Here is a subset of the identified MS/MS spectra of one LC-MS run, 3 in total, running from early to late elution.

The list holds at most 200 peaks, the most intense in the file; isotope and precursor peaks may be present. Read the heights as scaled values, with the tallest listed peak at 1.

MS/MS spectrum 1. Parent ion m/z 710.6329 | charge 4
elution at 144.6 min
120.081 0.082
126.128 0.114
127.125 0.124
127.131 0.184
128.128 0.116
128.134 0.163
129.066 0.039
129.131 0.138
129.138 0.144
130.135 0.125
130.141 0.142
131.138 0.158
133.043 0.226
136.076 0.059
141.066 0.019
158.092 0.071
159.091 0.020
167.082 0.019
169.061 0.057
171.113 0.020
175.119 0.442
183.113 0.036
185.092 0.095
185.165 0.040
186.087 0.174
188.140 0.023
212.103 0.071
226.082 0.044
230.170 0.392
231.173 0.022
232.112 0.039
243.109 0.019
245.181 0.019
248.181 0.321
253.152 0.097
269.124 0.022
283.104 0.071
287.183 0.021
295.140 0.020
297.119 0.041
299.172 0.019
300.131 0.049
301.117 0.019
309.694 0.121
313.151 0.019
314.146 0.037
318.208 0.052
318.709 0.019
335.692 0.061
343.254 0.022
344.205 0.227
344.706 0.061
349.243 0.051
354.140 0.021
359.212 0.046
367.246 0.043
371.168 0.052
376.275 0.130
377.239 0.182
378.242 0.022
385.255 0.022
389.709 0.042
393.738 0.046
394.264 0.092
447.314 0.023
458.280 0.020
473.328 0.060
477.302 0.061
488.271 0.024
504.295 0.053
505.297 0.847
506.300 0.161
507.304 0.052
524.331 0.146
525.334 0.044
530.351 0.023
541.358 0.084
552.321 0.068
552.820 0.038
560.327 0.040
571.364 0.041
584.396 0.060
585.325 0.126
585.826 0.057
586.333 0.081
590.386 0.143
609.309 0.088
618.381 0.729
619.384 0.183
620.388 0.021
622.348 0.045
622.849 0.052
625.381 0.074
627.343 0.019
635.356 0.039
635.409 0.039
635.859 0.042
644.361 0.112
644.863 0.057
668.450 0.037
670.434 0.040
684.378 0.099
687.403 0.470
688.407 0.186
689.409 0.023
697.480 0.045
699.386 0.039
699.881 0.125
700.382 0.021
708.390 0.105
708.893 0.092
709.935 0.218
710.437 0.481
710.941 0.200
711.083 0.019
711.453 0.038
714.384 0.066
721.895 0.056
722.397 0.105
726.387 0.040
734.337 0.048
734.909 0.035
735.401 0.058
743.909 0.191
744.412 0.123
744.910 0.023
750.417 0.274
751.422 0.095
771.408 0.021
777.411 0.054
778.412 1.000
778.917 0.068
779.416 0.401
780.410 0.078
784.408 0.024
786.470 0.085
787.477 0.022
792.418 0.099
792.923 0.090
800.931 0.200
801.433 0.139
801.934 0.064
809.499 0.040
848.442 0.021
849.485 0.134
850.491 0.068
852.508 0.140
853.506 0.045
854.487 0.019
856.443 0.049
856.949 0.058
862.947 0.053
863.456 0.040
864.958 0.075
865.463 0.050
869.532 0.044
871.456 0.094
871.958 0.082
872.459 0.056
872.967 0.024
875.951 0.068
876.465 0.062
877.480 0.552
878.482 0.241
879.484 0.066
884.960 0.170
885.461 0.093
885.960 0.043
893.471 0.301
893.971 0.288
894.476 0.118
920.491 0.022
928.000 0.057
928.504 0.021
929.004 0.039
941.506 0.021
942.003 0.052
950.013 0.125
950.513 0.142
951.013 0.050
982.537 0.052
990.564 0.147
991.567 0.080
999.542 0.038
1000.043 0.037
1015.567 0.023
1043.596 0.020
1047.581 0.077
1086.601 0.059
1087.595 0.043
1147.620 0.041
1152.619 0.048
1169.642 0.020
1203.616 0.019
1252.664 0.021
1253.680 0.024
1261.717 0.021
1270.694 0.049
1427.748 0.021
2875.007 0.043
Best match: [TMT6plex]-FQLC[Carbamidomethyl]VLGQNAQTM[Oxidation]AYNITPLRR
Confidence: 0.90
Chemical formula: C121[13C]4H204N35[15N]O35S2 | Calculated mass: 2838.4836 Da | Precursor error: +6.7 ppm | Explained intensity: 49% | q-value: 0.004 | Taxon: Homo sapiens | Residues whose order the peaks leave open: Q8-M13, A14-Y15, N16-T18, P19-R21
Fragment assignments: 778.412 -> b4, 505.297 -> b2, 618.381 -> b3, 877.480 -> b5, 175.119 -> y1, 779.416 -> b4 isotope, 230.170 -> cleaved tag, 750.417 -> a4, 878.482 -> b5 isotope, 133.043 -> C(cam) immonium, 127.131 -> tag reporter, 619.384 -> b3 isotope, 377.239 -> b1, 186.087 -> int(GQ), 128.134 -> tag reporter, 506.300 -> b2 isotope, 131.138 -> tag reporter, 990.564 -> b6, 524.331 -> y4-NH3, 129.138 -> tag reporter, 590.386 -> a3, 130.141 -> tag reporter, 852.508 -> y7-NH3, 129.131 -> tag reporter, 849.485 -> a5, 130.135 -> tag reporter, 127.125 -> tag reporter, 128.128 -> tag reporter, 126.128 -> tag reporter, 751.422 -> a4 isotope, 541.358 -> y4, 120.081 -> F immonium, 991.567 -> b6 isotope, 1047.581 -> b7, 625.381 -> y5-NH3, 158.092 -> y1-NH3, 850.491 -> a5 isotope, 552.321 -> y9(2+), 879.484 -> b5 2nd isotope, 477.302 -> a2, 1086.601 -> y9-NH3, 136.076 -> Y immonium, 371.168 -> int(GQNA), 507.304 -> b2 2nd isotope, 349.243 -> a1, 300.131 -> int(GQN), 853.506 -> y7-NH3 isotope, 869.532 -> y7, 525.334 -> y4-NH3 isotope, 367.246 -> int(PLR), 552.820 -> y9(2+) isotope, 314.146 -> int(QNA), 488.271 -> b2-NH3, 1015.567 -> y8-NH3, 231.173 -> cleaved tag isotope, 378.242 -> b1 isotope, 620.388 -> b3 2nd isotope, 171.113 -> int(LG), 299.172 -> int(LGQ), 243.109 -> int(QN)

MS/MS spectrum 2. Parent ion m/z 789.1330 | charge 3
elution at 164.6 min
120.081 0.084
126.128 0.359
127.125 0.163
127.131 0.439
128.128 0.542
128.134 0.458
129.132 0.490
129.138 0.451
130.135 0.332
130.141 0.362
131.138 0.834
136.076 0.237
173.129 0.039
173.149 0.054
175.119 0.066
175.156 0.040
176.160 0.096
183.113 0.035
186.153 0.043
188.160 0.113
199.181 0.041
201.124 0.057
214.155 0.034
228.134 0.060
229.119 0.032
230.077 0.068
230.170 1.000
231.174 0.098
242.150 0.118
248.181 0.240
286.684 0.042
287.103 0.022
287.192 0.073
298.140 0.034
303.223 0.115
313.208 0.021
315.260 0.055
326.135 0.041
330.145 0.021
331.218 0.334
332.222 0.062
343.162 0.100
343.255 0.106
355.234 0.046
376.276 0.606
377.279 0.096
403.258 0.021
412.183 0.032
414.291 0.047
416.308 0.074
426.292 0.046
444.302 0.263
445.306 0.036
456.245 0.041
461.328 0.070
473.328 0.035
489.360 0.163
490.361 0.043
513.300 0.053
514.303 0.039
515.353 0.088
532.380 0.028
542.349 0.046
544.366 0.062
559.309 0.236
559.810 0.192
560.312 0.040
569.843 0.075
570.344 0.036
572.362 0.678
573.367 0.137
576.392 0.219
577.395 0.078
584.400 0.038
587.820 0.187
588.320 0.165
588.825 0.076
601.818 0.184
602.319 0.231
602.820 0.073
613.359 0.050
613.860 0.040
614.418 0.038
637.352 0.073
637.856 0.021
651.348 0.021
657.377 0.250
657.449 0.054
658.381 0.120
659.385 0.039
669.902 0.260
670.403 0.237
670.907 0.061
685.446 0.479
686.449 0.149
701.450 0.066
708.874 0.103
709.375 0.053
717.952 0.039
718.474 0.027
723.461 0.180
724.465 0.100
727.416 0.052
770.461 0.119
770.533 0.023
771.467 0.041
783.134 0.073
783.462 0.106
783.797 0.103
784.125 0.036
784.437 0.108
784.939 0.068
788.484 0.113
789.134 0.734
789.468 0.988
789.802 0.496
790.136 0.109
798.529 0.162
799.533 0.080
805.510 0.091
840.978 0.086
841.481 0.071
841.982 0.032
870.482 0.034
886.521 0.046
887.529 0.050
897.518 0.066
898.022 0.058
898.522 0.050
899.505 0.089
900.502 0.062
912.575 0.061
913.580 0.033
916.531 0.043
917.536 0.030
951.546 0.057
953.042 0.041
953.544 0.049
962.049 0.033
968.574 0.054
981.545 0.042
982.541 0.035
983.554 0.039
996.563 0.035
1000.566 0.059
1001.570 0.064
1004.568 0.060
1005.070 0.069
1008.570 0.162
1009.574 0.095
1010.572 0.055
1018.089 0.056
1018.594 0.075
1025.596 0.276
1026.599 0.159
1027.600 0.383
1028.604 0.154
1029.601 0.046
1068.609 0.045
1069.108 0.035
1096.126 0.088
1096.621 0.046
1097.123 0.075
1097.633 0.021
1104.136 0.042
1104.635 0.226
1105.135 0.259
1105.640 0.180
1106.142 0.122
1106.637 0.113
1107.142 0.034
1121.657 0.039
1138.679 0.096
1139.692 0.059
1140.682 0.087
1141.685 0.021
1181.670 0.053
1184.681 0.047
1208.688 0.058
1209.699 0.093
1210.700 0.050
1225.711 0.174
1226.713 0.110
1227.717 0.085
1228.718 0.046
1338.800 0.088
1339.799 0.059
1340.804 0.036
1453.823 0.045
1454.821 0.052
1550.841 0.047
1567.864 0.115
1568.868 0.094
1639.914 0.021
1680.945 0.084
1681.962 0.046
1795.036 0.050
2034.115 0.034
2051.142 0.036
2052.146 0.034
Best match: [TMT6plex]-TLQLLNDLSIGYSSVRK[TMT6plex]
Confidence: 0.99
Chemical formula: C100[13C]8H183N25[15N]2O31 | Calculated mass: 2364.3782 Da | Precursor error: -0.5 ppm | Explained intensity: 72% | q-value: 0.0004 | Taxon: Homo sapiens | Residues whose order the peaks leave open: S14-V15
Fragment assignments: 230.170 -> cleaved tag, 789.468 -> p(3+) isotope, 131.138 -> tag reporter, 789.134 -> p(3+), 572.362 -> b3, 376.276 -> y1, 128.128 -> tag reporter, 789.802 -> p(3+) 2nd isotope, 129.132 -> tag reporter, 685.446 -> b4, 128.134 -> tag reporter, 129.138 -> tag reporter, 127.131 -> tag reporter, 1027.600 -> b7, 130.141 -> tag reporter, 126.128 -> tag reporter, 331.218 -> b1, 130.135 -> tag reporter, 1025.596 -> y7, 444.302 -> b2, 669.902 -> y10(2+), 670.403 -> y10(2+) isotope, 136.076 -> Y immonium, 1225.711 -> y9, 127.125 -> tag reporter, 1008.570 -> y7-NH3, 798.529 -> b5, 1026.599 -> y7 isotope, 1028.604 -> b7 isotope, 686.449 -> b4 isotope, 573.367 -> b3 isotope, 242.150 -> int(LQ), 1567.864 -> y12, 303.223 -> a1, 1226.713 -> y9 isotope, 790.136 -> p(3+) 3rd isotope, 784.437 -> y12(2+), 783.462 -> p-H2O(3+) isotope, 783.797 -> p-H2O(3+) 2nd isotope, 343.162 -> int(LND), 231.174 -> cleaved tag isotope, 377.279 -> y1 isotope, 1138.679 -> y8, 1009.574 -> y7-NH3 isotope, 1568.868 -> y12 isotope, 1209.699 -> b9-H2O, 805.510 -> y5, 1338.800 -> y10, 515.353 -> y2-NH3, 1140.682 -> b8, 840.978 -> y13(2+), 1227.717 -> y9 2nd isotope, 1680.945 -> y13, 799.533 -> b5 isotope, 1018.594 -> y16(2+) isotope, 569.843 -> y8(2+), 416.308 -> a2, 783.134 -> p-H2O(3+), 841.481 -> y13(2+) isotope, 230.077 -> int(ND), 784.939 -> y12(2+) isotope, 897.518 -> y14(2+), 701.450 -> y4-NH3, 332.222 -> b1 isotope, 544.366 -> a3, 670.907 -> y10(2+) 2nd isotope, 912.575 -> b6, 228.134 -> int(LN), 1139.692 -> y8 isotope, 1339.799 -> y10 isotope, 898.022 -> y14(2+) isotope, 1208.688 -> y9-NH3, 951.546 -> y6-NH3, 201.124 -> int(LS), 1018.089 -> y16(2+), 1010.572 -> y7-NH3 2nd isotope, 968.574 -> y6, 657.449 -> a4, 513.300 -> y7(2+), 727.416 -> y11(2+), 1454.821 -> y11 isotope, 898.522 -> y14(2+) 2nd isotope, 613.359 -> y9(2+), 1210.700 -> b9-H2O isotope, 953.544 -> y15-NH3(2+) isotope, 1550.841 -> y12-NH3, 1029.601 -> b7 2nd isotope, 1228.718 -> y9 3rd isotope, 355.234 -> int(LQL), 426.292 -> b2-H2O, 1681.962 -> y13 isotope, 1453.823 -> y11, 456.245 -> int(LLND), 953.042 -> y15-NH3(2+), 613.860 -> y9(2+) isotope, 1121.657 -> y8-NH3, 173.129 -> int(LS-CO), 614.418 -> y3-NH3, 570.344 -> y8(2+) isotope, 1340.804 -> y10 2nd isotope, 445.306 -> b2 isotope, 784.125 -> p-H2O(3+) 3rd isotope, 183.113 -> int(LS-H2O), 214.155 -> int(LQ-CO), 913.580 -> b6 isotope, 841.982 -> y13(2+) 2nd isotope, 229.119 -> int(DL), 532.380 -> y2, 718.474 -> y4, 770.533 -> a5, 1141.685 -> b8 isotope, 403.258 -> y5(2+)

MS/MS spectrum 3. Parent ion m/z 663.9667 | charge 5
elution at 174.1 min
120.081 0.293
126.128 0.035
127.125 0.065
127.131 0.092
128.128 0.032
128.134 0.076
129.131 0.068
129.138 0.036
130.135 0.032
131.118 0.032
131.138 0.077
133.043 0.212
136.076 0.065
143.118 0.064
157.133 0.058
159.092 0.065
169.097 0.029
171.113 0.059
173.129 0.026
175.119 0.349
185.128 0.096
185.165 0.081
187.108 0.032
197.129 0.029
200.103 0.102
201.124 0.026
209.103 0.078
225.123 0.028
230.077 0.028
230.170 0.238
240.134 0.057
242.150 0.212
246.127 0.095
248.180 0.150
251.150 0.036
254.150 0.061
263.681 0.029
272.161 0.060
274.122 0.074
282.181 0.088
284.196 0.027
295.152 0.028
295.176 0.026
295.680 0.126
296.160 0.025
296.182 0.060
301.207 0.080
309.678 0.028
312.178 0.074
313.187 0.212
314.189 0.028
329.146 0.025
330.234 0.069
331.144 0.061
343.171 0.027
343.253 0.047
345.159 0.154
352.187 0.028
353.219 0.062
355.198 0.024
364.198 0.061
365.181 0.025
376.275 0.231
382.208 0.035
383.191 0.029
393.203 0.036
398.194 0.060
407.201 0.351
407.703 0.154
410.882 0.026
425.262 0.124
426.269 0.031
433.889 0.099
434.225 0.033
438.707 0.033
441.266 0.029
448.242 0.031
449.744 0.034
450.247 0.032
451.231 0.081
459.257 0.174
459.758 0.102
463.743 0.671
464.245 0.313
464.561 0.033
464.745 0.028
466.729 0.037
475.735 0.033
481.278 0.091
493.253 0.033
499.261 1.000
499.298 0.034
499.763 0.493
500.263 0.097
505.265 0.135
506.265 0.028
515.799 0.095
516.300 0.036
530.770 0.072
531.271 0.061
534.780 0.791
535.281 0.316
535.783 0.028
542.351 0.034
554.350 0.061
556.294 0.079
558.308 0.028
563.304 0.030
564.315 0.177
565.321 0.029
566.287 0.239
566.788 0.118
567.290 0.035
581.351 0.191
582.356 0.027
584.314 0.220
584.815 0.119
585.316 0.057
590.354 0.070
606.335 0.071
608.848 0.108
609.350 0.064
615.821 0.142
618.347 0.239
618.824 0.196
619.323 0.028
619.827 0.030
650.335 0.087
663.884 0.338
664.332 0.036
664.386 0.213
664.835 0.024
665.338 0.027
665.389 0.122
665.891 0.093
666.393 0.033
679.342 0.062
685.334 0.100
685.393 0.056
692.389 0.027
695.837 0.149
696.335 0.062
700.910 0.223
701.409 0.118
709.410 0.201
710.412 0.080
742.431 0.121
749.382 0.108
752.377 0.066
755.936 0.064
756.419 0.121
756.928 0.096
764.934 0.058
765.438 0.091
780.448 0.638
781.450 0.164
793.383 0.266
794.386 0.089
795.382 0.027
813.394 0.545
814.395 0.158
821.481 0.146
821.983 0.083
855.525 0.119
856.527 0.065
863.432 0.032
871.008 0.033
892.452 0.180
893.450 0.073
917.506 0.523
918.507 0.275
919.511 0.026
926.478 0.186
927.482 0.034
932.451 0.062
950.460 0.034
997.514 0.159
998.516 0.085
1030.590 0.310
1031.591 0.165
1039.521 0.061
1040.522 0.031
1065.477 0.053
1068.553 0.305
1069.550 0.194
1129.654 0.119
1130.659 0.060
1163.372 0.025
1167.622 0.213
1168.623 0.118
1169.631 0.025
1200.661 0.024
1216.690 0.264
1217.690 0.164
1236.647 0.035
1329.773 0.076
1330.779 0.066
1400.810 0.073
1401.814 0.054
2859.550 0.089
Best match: [TMT6plex]-M[Oxidation]NEEQIAAVC[Carbamidomethyl]LAVLQALSVLHAQGVIHR
Confidence: 0.90
Chemical formula: C141[13C]4H244N41[15N]O42S2 | Calculated mass: 3314.7794 Da | Precursor error: +5.3 ppm | Explained intensity: 43% | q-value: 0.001 | Taxon: Homo sapiens | Residues whose order the peaks leave open: M1-A12, G24-V25
Fragment assignments: 780.448 -> y7, 813.394 -> b5-CH4SO, 917.506 -> y8, 175.119 -> y1, 1030.590 -> y9, 1068.553 -> b8-CH4SO, 918.507 -> y8 isotope, 1216.690 -> y11, 230.170 -> cleaved tag, 700.910 -> y13(2+), 1167.622 -> b9-CH4SO, 133.043 -> C(cam) immonium, 313.187 -> int(QIA), 242.150 -> int(AAV), 709.410 -> y6, 1069.550 -> b8-CH4SO isotope, 581.351 -> y5, 926.478 -> b6-CH4SO, 459.257 -> y8(2+), 1031.591 -> y9 isotope, 781.450 -> y7 isotope, 1217.690 -> y11 isotope, 997.514 -> b7-CH4SO, 814.395 -> b5-CH4SO isotope, 345.159 -> int(C[Carbamidomethyl]LA), 821.481 -> y15(2+), 425.262 -> y3, 756.419 -> y14-NH3(2+), 1129.654 -> y10, 701.409 -> y13(2+) isotope, 1168.623 -> b9-CH4SO isotope, 608.848 -> y11(2+), 459.758 -> y8(2+) isotope, 685.334 -> b4-CH4SO, 515.799 -> y9(2+), 127.131 -> tag reporter, 765.438 -> y14(2+) isotope, 998.516 -> b7-CH4SO isotope, 821.983 -> y15(2+) isotope, 710.412 -> y6 isotope, 556.294 -> b3-CH4SO, 131.138 -> tag reporter, 1329.773 -> y12, 128.134 -> tag reporter, 312.178 -> y2, 1400.810 -> y13, 129.131 -> tag reporter, 1330.779 -> y12 isotope, 127.125 -> tag reporter, 609.350 -> y11(2+) isotope, 755.936 -> y14-H2O(2+), 331.144 -> int(AVC[Carbamidomethyl]), 254.150 -> int(ALS-H2O), 1130.659 -> y10 isotope, 272.161 -> int(ALS), 764.934 -> y14(2+), 1401.814 -> y13 isotope, 516.300 -> y9(2+) isotope, 129.138 -> tag reporter, 126.128 -> tag reporter, 927.482 -> b6-CH4SO isotope, 871.008 -> y16(2+), 130.135 -> tag reporter, 128.128 -> tag reporter, 450.247 -> int(LHAQ), 426.269 -> int(LQAL), 295.152 -> y2-NH3, 314.189 -> int(QIA) isotope, 284.196 -> int(LAV), 582.356 -> y5 isotope, 692.389 -> y6-NH3, 919.511 -> y8 2nd isotope, 1169.631 -> b9-CH4SO 2nd isotope

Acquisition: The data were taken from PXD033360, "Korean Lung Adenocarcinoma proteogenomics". The sample is from Homo sapiens. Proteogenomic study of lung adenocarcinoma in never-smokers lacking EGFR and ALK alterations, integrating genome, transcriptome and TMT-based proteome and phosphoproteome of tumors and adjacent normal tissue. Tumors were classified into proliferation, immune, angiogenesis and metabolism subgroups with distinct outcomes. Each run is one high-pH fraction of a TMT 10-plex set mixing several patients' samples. Experimental condition: material: lung tissue; clinical group: never-smoker lung adenocarcinoma without EGFR or ALK alteration; extract: tryptic peptides, high-pH reversed-phase fraction, global proteome; fraction: 2. Proteolytic enzyme: trypsin. MS2 spectra: HCD, acquired on Q Exactive.